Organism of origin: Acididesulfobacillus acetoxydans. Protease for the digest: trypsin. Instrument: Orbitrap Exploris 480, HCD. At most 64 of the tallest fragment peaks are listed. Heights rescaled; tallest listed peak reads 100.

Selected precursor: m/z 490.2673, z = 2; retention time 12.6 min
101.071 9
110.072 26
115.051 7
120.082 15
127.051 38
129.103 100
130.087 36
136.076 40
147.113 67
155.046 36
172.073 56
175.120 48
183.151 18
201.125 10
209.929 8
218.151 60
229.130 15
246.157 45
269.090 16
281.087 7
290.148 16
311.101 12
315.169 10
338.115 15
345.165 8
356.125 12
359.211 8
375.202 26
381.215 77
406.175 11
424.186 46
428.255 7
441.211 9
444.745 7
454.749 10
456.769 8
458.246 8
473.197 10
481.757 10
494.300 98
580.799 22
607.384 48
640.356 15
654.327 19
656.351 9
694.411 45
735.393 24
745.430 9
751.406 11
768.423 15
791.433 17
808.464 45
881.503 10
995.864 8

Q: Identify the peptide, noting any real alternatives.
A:
#1 GNNSILYAK | 99%

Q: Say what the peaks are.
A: y1-H2O = 129.103 | y4 = 494.300 | y3 = 381.215 | y1 = 147.113 | y2 = 218.151 | b2 = 172.073 | y5 = 607.384 | y7 = 808.464 | y6 = 694.411 | immonium Y = 136.076 | b2-NH3 = 155.046 | y1-NH3 = 130.087 | y7-NH3 = 791.433 | b3-NH3 = 269.090 | b4-NH3 = 356.125 | y2-NH3 = 201.125 | precursor-NH3++ = 481.757 | int(NSI) = 315.169 | int(NSIL) = 428.255

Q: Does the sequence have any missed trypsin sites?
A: Missed sites: 0.

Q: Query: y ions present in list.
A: y1, y2, y3, y4, y5, y6 and y7.